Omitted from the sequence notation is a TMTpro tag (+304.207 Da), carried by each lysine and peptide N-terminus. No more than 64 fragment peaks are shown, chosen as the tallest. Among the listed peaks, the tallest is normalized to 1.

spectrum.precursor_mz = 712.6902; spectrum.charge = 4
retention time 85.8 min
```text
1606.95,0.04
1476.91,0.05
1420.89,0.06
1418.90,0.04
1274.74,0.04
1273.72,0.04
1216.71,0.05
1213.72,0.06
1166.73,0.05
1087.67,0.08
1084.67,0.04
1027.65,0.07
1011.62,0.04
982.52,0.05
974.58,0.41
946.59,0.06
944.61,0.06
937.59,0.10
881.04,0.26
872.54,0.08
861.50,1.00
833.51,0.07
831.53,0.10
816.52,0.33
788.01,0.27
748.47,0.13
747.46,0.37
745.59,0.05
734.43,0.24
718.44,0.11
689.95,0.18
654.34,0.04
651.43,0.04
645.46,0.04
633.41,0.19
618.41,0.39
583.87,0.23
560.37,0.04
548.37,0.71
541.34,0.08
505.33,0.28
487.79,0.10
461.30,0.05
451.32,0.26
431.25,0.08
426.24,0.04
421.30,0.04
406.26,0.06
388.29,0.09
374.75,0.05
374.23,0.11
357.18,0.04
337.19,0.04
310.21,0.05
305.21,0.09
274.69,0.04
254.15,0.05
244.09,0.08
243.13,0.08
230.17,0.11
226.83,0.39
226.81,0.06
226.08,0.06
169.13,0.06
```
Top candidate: TVLENIIEGPVIVKGEPK
Chance of being right: 99%
Modified residues: only the fixed ones
Intensity explained: 73%
Bond coverage: 15 of 17
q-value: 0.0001
Order taken from the database: P10-V11, G15-E16
Matched peaks:
m/z 451.32: y1
m/z 548.37: y2
m/z 274.69: y2(2+)
m/z 734.43: y4
m/z 1166.73: y5
m/z 583.87: y5(2+)
m/z 633.41: y6(2+)
m/z 689.95: y7(2+)
m/z 788.01: y9(2+)
m/z 816.52: y10(2+)
m/z 881.04: y11(2+)
m/z 937.59: y12(2+)
m/z 406.26: b1
m/z 505.33: b2
m/z 618.41: b3
m/z 747.46: b4
m/z 861.50: b5
m/z 974.58: b6
m/z 1087.67: b7
m/z 1216.71: b8
m/z 1273.72: b9
m/z 833.51: a5
m/z 946.59: a6
m/z 226.08: EN-H2O internal
m/z 243.13: LE internal
m/z 244.09: EN internal
m/z 254.15: GPV internal
m/z 310.21: PVI internal
m/z 357.18: LEN internal
m/z 645.46: IVK internal
m/z 718.44: VKGE internal
m/z 305.21: whole tag

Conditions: Cleavage enzyme: trypsin. Mass spectrometer used: Orbitrap Fusion Lumos.